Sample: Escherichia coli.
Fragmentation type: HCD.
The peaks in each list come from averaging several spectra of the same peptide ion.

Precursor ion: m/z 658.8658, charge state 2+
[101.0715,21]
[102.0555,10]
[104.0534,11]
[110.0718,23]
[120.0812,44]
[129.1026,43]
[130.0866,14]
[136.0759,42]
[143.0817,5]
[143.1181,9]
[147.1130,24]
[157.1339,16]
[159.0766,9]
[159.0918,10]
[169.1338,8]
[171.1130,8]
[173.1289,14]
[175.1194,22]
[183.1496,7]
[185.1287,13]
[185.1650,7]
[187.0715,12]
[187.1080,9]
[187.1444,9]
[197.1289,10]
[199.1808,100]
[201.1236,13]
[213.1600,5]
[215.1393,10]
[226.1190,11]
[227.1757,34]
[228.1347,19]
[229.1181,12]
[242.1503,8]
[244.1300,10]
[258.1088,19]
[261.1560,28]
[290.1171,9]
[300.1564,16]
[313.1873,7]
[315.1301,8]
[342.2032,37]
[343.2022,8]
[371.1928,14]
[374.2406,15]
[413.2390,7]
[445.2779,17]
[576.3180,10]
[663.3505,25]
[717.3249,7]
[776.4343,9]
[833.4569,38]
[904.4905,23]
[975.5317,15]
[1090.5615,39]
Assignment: LLDAAGLSMALNK (confident, 99%)
Elemental formula: C57H101N15O18S; Calculated mass: 1315.7170 Da; Share of listed intensity explained: 74%; Protein: Putative lipoprotein AcfD homolog (yghJ, P0CK95); Position in protein: 744-756; Taxon: Escherichia coli
Fragment matches: 104.0534 = immonium M | 129.1026 = y1-H2O | 130.0866 = y1-NH3 | 143.0817 = internal AA | 143.1181 = internal GL-CO | 147.1130 = y1 | 157.1339 = internal AL-CO | 159.0766 = internal DA-CO | 171.1130 = internal GL | 173.1289 = internal LS-CO | 185.1287 = internal AL | 187.0715 = internal DA | 199.1808 = a2 | 201.1236 = internal LS | 227.1757 = b2 | 228.1347 = internal LN | 229.1181 = internal LD | 242.1503 = internal AGL | 244.1300 = y2-NH3 | 258.1088 = internal DAA | 261.1560 = y2 | 290.1171 = internal SMA | 300.1564 = internal LDA | 313.1873 = internal AAGL | 315.1301 = internal DAAG | 342.2032 = b3 | 343.2022 = b3 13C | 371.1928 = internal LDAA | 374.2406 = y3 | 413.2390 = b4 | 445.2779 = y4 | 576.3180 = y5 | 663.3505 = y6 | 776.4343 = y7 | 833.4569 = y8 | 904.4905 = y9 | 975.5317 = y10 | 1090.5615 = y11